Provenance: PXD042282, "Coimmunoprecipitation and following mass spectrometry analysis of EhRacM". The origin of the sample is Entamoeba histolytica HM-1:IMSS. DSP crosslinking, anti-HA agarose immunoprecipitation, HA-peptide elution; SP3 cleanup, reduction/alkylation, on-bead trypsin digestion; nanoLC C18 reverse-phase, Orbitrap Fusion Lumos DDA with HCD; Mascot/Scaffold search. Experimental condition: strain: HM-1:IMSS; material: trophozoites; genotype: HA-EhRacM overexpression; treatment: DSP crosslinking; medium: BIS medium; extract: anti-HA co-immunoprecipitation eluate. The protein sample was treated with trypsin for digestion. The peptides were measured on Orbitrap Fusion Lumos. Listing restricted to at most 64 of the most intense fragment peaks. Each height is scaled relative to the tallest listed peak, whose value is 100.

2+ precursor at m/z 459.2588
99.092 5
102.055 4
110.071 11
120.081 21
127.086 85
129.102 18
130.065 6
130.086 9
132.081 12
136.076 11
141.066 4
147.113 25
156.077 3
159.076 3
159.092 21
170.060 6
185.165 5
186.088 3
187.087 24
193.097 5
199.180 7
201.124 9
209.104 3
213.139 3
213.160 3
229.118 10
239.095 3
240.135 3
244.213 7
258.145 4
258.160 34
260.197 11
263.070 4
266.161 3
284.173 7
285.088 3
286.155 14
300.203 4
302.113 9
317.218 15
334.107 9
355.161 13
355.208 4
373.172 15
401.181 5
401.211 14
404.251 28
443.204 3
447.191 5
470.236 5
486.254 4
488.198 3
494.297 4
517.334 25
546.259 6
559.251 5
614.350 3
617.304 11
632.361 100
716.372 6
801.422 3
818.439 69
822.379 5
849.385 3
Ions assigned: 147.11 [y1 +K]; 260.20 [y2 +L]; 317.22 [y3 +G]; 404.25 [y4 +S]; 517.33 [y5 +I]; 632.36 [y6 +D]; 818.44 [y7 +W]; 286.16 [b2 +VW]; 401.18 [b3 +D]; 129.10 [y1-H2O]; 130.09 [y1-NH3]; 614.35 [y6-H2O]; 801.42 [y7-NH3]; 401.21 [y7-NH3(2+)]; 258.16 [a2]; 201.12 [int IS]; 229.12 [int DI]; 240.14 [int ISG-H2O]; 258.15 [int ISG]; 302.11 [int WD]; 373.17 [int DISG]; 159.09 [Imm-W]
Rank 1: VWDISGLK
Posterior probability: 0.99
PTMs: none; Molecular formula: C43H68N10O12; Mass error: +1.3 ppm; Explained intensity: 57%; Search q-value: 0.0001; Organism: Entamoeba histolytica; Order taken from the database: none
Likely interfering peptide: ADM(+15.99)IVLVFDAHK/3 at m/z 458.91, with 284.17 [y2]; 334.11 [b3]; 355.21 [y3]; 447.19 [b4]; 470.24 [y4]; 546.26 [b5]; 617.30 [y5]; 716.37 [y6]